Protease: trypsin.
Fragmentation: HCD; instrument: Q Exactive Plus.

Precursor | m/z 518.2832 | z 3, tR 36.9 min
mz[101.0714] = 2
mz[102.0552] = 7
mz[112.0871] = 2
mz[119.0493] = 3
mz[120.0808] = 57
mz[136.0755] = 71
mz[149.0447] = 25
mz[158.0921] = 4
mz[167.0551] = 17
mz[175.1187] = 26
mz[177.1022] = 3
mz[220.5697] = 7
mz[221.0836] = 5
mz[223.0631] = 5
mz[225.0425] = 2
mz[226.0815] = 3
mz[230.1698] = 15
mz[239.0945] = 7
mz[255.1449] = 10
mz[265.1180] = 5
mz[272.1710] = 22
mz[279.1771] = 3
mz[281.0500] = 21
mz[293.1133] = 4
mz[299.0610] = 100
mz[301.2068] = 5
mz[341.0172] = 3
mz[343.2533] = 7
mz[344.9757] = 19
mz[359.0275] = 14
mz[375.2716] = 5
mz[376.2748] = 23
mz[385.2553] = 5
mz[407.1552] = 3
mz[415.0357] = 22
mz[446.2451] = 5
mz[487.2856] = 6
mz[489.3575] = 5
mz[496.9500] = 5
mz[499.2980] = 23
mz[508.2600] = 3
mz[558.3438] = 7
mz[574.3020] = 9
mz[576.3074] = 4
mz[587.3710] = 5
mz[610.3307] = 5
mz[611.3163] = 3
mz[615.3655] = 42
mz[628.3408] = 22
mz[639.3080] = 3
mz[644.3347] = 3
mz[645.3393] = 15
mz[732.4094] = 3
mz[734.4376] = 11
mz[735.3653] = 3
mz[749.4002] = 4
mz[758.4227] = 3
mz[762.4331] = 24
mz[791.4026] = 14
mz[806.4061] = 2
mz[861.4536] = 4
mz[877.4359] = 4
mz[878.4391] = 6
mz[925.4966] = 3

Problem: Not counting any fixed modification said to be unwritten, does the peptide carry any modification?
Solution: Yes, report a TMT 6/10/11-plex tag on the N-terminus.

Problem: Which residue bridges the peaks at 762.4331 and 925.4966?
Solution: The separation is 163.0635, consistent with tyrosine (Y) at residue mass 163.0633.

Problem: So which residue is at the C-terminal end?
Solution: Arginine [R].

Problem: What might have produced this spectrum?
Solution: [+229.1629]-ITGGGFYENIPR
P(correct): 0.99

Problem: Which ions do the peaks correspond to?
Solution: {"y1": 175.1187, "y2": 272.1710, "y3": 385.2553, "y4": 499.2980, "y5": 628.3408, "y6": 791.4026, "b1": 343.2533, "b4": 558.3438, "b5": 615.3655, "b6": 762.4331, "b7": 925.4966, "y1-NH3": 158.0921, "y2-NH3": 255.1449, "y5-H2O": 610.3307, "y5-NH3": 611.3163, "a5": 587.3710, "a6": 734.4376, "int. YE-CO": 265.1180, "int. YE": 293.1133, "int. YEN": 407.1552, "imm(E)": 102.0552, "imm(R-NH3)": 112.0871, "imm(F)": 120.0808, "imm(Y)": 136.0755, "whole tag": 230.1698}

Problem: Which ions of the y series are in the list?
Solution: y1, y2, y3, y4, y5 and y6.

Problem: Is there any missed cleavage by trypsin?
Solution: It has none.

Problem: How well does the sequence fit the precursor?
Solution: Theoretical m/z = 518.2822, thus error = +1.9 ppm.

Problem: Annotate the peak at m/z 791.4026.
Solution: The peak at m/z 791.4026 is y6: the last 6 residues (YENIPR), charge 1+.